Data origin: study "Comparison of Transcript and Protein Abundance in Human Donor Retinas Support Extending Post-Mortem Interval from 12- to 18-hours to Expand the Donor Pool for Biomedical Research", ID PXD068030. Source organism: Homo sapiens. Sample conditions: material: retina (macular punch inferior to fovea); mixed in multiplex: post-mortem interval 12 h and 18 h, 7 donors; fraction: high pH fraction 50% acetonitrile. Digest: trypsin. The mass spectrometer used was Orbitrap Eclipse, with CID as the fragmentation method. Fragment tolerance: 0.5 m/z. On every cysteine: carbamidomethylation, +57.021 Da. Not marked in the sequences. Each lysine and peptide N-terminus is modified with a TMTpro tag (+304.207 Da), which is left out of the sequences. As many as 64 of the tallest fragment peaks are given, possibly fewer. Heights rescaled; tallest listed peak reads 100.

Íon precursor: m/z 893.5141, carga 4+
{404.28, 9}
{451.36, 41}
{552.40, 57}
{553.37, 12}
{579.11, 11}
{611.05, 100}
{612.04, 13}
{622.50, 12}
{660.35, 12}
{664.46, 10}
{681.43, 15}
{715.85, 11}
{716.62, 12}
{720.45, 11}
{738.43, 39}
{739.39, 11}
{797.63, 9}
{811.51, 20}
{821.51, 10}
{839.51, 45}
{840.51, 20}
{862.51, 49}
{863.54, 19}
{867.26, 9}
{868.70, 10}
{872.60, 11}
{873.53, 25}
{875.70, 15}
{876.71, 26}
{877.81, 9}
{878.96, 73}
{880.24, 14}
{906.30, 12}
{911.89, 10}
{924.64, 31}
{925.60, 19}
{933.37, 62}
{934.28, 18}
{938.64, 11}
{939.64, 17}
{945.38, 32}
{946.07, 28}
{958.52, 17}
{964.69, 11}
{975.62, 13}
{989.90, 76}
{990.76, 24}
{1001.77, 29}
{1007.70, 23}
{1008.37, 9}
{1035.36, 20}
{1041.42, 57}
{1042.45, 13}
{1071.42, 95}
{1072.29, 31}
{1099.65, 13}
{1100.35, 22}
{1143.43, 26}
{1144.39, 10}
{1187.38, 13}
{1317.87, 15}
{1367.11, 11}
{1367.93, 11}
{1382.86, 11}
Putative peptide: GLSLLKPLGTYILYGSSNM(ox)VTGETK
Reliability: 99%
Mods: oxidation on M19; Chemical formula: C143[13C]21H271N31[15N]6O47S; Share of listed intensity explained: 47%; Cleavages seen: 13 of 24; Source protein: Synaptic vesicle membrane protein VAT-1 homolog-like (VAT1L, Q9HCJ6); Taxon: Homo sapiens; Order taken from the database: G1-K6, L8-Y11, Y14-G15, S17-M19
Labelled peaks: 451.36: y1, 552.40: y2, 553.37: y2 iso1, 611.05: b6++, 664.46: y3-NH3, 681.43: y3, 715.85: y11++ or b8++, 720.45: y4-H2O, 738.43: y4, 739.39: y4 iso1, 797.63: y12++, 821.51: y5-H2O, 839.51: y5, 840.51: y5 iso1, 876.71: b11++, 933.37: b12++, 938.64: y6, 989.90: b13++, 1071.42: b14++ or y17++, 1099.65: b15++, 1143.43: b16++, 1317.87: b7, 1367.11: b20++